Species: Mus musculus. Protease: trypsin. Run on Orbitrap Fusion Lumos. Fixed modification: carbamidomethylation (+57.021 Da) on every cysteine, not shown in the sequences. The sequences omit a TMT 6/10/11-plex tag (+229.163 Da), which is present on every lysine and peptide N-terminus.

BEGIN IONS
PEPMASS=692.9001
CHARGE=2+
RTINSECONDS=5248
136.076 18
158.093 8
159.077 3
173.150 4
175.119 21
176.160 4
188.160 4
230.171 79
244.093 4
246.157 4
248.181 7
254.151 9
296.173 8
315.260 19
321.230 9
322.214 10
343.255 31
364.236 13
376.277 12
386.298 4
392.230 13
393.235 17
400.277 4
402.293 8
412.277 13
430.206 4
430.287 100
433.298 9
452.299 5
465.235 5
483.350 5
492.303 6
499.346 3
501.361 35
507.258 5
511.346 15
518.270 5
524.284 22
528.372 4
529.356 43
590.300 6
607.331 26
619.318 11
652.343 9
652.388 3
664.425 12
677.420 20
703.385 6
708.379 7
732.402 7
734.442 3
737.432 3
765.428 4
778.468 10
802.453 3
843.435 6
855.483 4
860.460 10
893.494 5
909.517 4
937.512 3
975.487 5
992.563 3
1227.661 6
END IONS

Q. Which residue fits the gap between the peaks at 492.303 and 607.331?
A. A gap of 115.028 fits aspartate (D), residue mass 115.027.

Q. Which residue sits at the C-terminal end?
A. K, lysine.

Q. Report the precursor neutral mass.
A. By the relation M = (m/z − 1.00728) × 2, M is 1383.786 Da.

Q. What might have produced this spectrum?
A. YVDTPFGK
How sure: 99%

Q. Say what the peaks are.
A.
376.28 → y1
433.30 → y2
677.42 → y4
778.47 → y5
893.49 → y6
992.56 → y7
393.24 → b1
492.30 → b2
607.33 → b3
708.38 → b4
136.08 → imm Y
230.17 → tag ion

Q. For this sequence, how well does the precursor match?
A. The m/z should be 692.8975 in theory, so the error is +3.8 ppm.

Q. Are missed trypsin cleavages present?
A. No, none.